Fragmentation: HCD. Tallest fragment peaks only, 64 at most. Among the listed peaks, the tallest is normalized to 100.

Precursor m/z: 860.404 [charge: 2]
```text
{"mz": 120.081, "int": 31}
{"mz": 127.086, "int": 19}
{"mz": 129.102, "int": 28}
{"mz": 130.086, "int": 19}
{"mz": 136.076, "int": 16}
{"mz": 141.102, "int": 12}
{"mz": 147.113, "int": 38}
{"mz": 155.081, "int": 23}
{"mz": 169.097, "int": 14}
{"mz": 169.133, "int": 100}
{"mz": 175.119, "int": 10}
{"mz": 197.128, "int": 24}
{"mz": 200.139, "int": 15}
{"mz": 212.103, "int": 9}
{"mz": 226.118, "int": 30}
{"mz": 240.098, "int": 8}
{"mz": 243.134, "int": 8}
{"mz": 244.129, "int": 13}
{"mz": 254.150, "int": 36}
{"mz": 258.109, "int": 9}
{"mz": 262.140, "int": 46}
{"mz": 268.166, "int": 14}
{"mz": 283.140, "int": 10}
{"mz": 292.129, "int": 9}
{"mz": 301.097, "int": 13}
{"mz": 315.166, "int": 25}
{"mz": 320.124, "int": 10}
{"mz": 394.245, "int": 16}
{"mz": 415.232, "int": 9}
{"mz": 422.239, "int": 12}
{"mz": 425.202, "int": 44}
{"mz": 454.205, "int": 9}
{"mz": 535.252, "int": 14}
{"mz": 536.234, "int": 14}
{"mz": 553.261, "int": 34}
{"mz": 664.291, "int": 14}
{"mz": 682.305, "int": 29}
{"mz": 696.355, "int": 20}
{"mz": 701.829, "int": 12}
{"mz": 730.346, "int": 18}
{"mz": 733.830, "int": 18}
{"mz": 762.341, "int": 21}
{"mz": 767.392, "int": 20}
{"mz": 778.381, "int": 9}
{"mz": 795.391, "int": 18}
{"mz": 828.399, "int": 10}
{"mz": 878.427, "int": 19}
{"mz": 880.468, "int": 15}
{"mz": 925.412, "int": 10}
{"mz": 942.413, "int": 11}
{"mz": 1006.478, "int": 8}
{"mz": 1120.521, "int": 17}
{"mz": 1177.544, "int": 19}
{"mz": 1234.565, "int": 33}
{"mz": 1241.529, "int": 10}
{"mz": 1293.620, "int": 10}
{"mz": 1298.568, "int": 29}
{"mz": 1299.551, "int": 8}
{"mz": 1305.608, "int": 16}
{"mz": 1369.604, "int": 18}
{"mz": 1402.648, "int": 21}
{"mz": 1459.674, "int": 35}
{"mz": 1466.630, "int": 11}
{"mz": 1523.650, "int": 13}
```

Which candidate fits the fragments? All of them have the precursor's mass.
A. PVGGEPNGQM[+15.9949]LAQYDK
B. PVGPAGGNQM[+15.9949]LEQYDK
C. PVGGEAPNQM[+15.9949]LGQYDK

Best fit: B

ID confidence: 99%
Identified fragments: 127.086: GP-CO internal, 129.102: y(1)-H2O, 130.086: y(1)-NH3, 136.076: immonium Y, 141.102: PA-CO internal, 147.113: y(1), 155.081: GP internal, 169.097: PA internal, 169.133: a(2), 197.128: b(2), 226.118: GPA internal, 240.098: EQ-H2O internal, 243.134: LE internal, 244.129: y(2)-H2O, 254.150: b(3), 258.109: EQ internal, 262.140: y(2), 283.140: GPAG internal, 292.129: QY internal, 394.245: a(5), 422.239: b(5), 425.202: y(3), 535.252: y(4)-H2O, 536.234: y(4)-NH3, 553.261: y(4), 664.291: y(5)-H2O, 682.305: y(5), 701.829: y(13)-CH4SO^2+, 730.346: y(14)-CH4SO^2+, 733.830: y(13)^2+, 762.341: y(14)^2+, 778.381: b(9), 795.391: y(6), 828.399: prec-CH4SO^2+, 878.427: y(7)-CH4SO, 925.412: b(10), 942.413: y(7), 1006.478: y(8)-CH4SO, 1120.521: y(9)-CH4SO, 1177.544: y(10)-CH4SO, 1234.565: y(11)-CH4SO, 1241.529: y(10), 1298.568: y(11), 1305.608: y(12)-CH4SO, 1369.604: y(12), 1402.648: y(13)-CH4SO, 1459.674: y(14)-CH4SO